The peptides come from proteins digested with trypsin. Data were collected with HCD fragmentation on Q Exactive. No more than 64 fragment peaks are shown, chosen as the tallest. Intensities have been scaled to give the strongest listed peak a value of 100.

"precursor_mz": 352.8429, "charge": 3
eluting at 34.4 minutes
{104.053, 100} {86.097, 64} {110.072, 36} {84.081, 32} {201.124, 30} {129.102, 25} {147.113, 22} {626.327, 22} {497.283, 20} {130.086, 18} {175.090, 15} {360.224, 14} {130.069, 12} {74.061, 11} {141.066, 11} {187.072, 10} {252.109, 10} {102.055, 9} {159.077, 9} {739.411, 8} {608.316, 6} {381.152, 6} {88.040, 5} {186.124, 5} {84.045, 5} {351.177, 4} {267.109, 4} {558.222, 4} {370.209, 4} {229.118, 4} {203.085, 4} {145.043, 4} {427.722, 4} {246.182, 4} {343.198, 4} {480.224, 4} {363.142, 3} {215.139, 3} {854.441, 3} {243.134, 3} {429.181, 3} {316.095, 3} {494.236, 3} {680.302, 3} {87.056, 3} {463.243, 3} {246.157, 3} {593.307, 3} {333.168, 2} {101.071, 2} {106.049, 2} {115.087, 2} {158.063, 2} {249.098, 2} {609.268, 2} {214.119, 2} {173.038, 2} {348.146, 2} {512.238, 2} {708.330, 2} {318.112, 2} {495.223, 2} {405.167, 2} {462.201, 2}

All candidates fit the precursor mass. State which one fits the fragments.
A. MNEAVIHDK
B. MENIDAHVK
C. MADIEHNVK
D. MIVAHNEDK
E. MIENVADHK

Option C: MADIEHNVK. The b and y ions that match come to 3 for A, 4 for B, 13 for C, 3 for D and 3 for E.

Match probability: 0.99
Explained peaks: 74.061 -> y1++; 84.045 -> imm. E-H2O; 84.081 -> imm. K-NH3; 86.097 -> imm. L/I; 87.056 -> imm. N; 88.040 -> imm. D; 102.055 -> imm. E; 104.053 -> imm. M; 110.072 -> imm. H; 129.102 -> y1-H2O; 130.086 -> y1-NH3; 147.113 -> y1; 159.077 -> AD-CO internal; 175.090 -> a2; 186.124 -> NV-CO internal; 187.072 -> AD internal; 201.124 -> DI-CO internal; 203.085 -> b2; 214.119 -> NV internal; 215.139 -> IE-CO internal; 229.118 -> DI internal; 243.134 -> IE internal; 246.182 -> y2; 249.098 -> EH-H2O internal; 252.109 -> HN internal; 267.109 -> EH internal; 318.112 -> b3; 343.198 -> y3-NH3; 351.177 -> HNV internal; 360.224 -> y3; 363.142 -> EHN-H2O internal; 370.209 -> y6++; 381.152 -> EHN internal; 427.722 -> y7++; 463.243 -> y8++; 480.224 -> EHNV internal; 494.236 -> IEHN internal; 495.223 -> DIEH internal; 497.283 -> y4; 608.316 -> y5-H2O; 626.327 -> y5; 739.411 -> y6; 854.441 -> y7